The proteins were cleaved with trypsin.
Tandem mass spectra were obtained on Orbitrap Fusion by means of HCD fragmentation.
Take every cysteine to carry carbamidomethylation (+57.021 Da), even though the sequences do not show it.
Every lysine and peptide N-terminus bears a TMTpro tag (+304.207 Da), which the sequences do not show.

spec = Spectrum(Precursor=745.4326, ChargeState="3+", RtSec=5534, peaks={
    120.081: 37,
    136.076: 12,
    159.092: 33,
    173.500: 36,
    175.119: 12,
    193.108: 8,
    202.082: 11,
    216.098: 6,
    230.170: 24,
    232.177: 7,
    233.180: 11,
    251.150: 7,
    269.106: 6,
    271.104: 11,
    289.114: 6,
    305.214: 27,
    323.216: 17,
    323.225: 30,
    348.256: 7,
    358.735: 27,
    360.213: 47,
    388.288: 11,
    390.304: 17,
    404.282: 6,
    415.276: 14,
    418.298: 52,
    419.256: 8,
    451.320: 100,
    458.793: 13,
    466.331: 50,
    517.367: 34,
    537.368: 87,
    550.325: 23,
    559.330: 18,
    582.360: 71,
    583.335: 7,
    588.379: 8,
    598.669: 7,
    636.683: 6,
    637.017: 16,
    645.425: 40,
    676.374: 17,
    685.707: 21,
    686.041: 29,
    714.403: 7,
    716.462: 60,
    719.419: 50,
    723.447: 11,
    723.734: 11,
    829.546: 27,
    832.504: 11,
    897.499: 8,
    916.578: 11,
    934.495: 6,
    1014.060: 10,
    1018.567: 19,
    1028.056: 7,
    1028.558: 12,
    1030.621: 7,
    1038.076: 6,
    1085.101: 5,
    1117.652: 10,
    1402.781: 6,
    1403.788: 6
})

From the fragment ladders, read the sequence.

The precursor ion (m/z 745.4326, charge 3+) has a neutral mass of 2233.276 Da.

y ladder from the C-terminus, baseline water + proton = 19.018:
y1 451.320: +432.302 = K(+304.21)
y2 582.360: +131.040 = M
y3 719.419: +137.059 = H
y4 832.504: +113.085 = L/I
y(n) 1018.567: +186.063 = tentatively W, or A + D, or E + G, order unknown
Between the last y ion and the whole peptide (MH+): 1215.72 = unidentified residues

b ladder (N-terminus first), start = proton (1.007):
b1 418.298: +417.291 = L/I with the terminal +304.21
b2 517.367: +99.069 = V
b3 645.425: +128.058 = Q
b4 716.462: +71.037 = A
b5 829.546: +113.084 = L/I
b6 916.578: +87.032 = S
b7 1030.621: +114.043 = N
b8 1117.652: +87.031 = S
b(n) 1402.781: +285.129 = tentatively E + R, or V + W, order unknown

Given the precursor mass, the b ion at 1117.652 and the y ion at 1018.567 break bonds that are 99.07 apart: V

So far the sequence reads LVQALSNSV<gap 186.063>LHMK, with masses in place of the unread parts. L stands for leucine or isoleucine, which have the same mass.

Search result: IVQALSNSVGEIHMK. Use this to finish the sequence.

The gap of 186.063 is GE, calculated 186.064.
Peptide mass: 2233.275 Da (calculated).

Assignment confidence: 99%
Annotated peaks:
- 451.320: y1
- 582.360: y2
- 719.419: y3
- 360.213: y3++
- 832.504: y4
- 1018.567: y6
- 418.298: b1
- 517.367: b2
- 645.425: b3
- 716.462: b4
- 829.546: b5
- 916.578: b6
- 1030.621: b7
- 1117.652: b8
- 1402.781: b11
- 390.304: a1
- 202.082: int SN
- 251.150: int IH
- 269.106: int HM
- 271.104: int SNS-H2O
- 289.114: int SNS
- 305.214: intact tag
- 1403.788: b11 M+1